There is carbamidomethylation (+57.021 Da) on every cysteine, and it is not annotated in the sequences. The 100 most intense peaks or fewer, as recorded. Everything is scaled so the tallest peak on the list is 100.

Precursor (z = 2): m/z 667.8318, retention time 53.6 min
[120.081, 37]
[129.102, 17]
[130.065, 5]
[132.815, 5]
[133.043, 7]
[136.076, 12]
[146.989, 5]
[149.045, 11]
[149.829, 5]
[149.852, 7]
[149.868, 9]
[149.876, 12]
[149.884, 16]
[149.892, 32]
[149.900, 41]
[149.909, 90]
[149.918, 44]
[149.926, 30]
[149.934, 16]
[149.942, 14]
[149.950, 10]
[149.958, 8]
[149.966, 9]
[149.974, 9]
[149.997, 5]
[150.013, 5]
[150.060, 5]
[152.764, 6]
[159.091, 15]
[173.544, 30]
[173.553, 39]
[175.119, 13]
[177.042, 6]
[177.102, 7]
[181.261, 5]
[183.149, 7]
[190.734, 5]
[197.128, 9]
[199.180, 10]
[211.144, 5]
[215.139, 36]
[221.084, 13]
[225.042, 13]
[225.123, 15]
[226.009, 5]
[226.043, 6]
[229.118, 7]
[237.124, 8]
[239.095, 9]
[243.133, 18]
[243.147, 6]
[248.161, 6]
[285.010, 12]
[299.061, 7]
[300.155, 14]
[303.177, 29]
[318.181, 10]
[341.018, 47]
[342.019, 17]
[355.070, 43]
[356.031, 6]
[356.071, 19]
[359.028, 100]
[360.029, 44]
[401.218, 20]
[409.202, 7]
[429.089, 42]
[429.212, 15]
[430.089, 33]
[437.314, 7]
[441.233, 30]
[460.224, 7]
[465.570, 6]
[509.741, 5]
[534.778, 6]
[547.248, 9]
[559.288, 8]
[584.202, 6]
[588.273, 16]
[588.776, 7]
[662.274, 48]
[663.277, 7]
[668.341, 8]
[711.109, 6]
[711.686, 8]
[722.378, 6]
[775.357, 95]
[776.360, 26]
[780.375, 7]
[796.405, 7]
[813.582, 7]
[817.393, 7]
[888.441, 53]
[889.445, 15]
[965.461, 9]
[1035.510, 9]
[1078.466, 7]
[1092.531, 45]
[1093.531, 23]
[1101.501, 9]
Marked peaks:
- 120.081: F immonium
- 175.119: y1
- 215.139: a2
- 225.123: b2-H2O
- 243.133: b2
- 300.155: b3
- 303.177: y2
- 318.181: int. LGF
- 429.212: b4-H2O
- 509.741: y8-NH3 2+
- 547.248: y4
- 662.274: y5
- 663.277: y5 isotope
- 775.357: y6
- 776.360: y6 isotope
- 888.441: y7
- 889.445: y7 isotope
- 1035.510: y8
- 1092.531: y9
- 1093.531: y9 isotope
Best hit: ELGFIIDEDQR (99%)
PTMs: none
Share of listed intensity explained: 30%
Bond coverage: 8 of 10
From protein: Interferon-induced very large GTPase 1 (Gvin1, Q80SU7)
Position in protein: 1239-1249

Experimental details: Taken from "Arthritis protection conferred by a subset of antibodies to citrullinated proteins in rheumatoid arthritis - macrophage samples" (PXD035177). Derived from Mus musculus. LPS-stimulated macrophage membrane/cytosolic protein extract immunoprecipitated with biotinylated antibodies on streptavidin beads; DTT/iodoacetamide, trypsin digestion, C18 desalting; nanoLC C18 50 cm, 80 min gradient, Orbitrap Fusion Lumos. Sample conditions: material: macrophage protein extract; treatment: LPS stimulation overnight; dose: 500 ng/ml LPS; extract: immunoprecipitation with biotinylated monoclonal antibody. The sample was digested using trypsin. The peptide ions were fragmented by HCD; the mass spectrometer was Orbitrap Fusion Lumos.